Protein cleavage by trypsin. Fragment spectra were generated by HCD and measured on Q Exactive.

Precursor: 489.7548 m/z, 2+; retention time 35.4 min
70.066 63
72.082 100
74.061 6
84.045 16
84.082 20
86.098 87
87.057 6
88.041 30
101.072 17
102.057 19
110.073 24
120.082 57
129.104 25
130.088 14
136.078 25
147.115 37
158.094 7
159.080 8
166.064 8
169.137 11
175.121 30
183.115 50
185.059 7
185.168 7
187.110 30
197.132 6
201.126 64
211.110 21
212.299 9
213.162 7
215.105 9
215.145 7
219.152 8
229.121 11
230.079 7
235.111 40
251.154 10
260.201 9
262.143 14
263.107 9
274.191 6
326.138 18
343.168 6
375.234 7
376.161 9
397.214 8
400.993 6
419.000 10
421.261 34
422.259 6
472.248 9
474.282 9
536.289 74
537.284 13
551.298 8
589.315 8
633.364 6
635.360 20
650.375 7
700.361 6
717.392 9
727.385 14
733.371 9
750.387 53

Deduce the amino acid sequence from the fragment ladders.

The neutral mass calculated from the precursor m/z 489.7548 and charge 2+ is 977.495 Da.

Start at 19.018 (water plus a proton) and follow the y series from the C-terminus:
y1 175.121: +156.103 = R
y2 274.191: +99.070 = V
y3 421.261: +147.070 = F
y4 536.289: +115.028 = D
y5 635.360: +99.071 = V
y6 750.387: +115.027 = D
Gap between the last y ion and the whole peptide (MH+): 228.12 = possibly D + L/I, or E + V

What the steps support is [gap 228.12]DVDFVR; they leave the rest open.

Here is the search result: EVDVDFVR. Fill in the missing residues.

- EV: calculated 228.111, observed 228.12
Peptide mass: 977.482 Da (calculated).

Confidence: 99%
Explained peaks:
72.08	Imm-V
84.05	Imm-E-H2O
88.04	Imm-D
102.06	a1
120.08	Imm-F
158.09	y1-NH3
175.12	y1
201.13	a2
211.11	b2-H2O
229.12	b2
274.19	y2
326.14	b3-H2O
421.26	y3
536.29	y4
635.36	y5
750.39	y6